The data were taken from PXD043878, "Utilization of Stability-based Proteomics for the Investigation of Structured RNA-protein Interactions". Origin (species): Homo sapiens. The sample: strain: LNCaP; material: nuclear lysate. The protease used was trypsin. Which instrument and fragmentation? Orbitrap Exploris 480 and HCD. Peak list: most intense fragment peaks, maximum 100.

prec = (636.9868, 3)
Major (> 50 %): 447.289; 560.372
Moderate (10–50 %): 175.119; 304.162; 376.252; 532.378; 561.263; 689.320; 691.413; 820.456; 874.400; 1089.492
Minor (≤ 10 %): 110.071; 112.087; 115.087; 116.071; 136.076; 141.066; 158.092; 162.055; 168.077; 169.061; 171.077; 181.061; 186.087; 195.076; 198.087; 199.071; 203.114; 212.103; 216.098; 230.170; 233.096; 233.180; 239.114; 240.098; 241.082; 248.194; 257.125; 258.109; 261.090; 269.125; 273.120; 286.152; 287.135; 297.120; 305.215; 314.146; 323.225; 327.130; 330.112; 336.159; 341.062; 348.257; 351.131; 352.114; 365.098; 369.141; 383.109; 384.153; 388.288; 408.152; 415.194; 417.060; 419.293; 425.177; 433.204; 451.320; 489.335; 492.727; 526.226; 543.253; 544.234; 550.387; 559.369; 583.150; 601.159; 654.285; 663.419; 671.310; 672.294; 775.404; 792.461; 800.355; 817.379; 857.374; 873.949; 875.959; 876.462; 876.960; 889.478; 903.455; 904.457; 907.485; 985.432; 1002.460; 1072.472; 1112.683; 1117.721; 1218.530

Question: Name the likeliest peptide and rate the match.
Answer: [TMTpro]-AALMESQGQQQEER, 0.99

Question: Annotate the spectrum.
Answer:
175.119	y1
304.162	y2
433.204	y3
561.263	y4
689.320	y5
817.379	y6
874.400	y7
1002.460	y8
1089.492	y9
1218.530	y10
376.252	b1
447.289	b2
560.372	b3
691.413	b4
820.456	b5
907.485	b6
158.092	y1-NH3
286.152	y2-H2O
287.135	y2-NH3
415.194	y3-H2O
543.253	y4-H2O
544.234	y4-NH3
671.310	y5-H2O
672.294	y5-NH3
336.159	y5-H2O++
800.355	y6-NH3
857.374	y7-NH3
985.432	y8-NH3
492.727	y8-H2O++
1072.472	y9-NH3
889.478	b6-H2O
348.257	a1
419.293	a2
532.378	a3
663.419	a4
792.461	a5
186.087	int QG
198.087	int SQ-H2O
216.098	int SQ
233.096	int ME-CO
240.098	int QE-H2O
257.125	int QQ
258.109	int QE
261.090	int ME
273.120	int SQG
314.146	int QGQ
112.087	immonium R-NH3
305.215	whole tag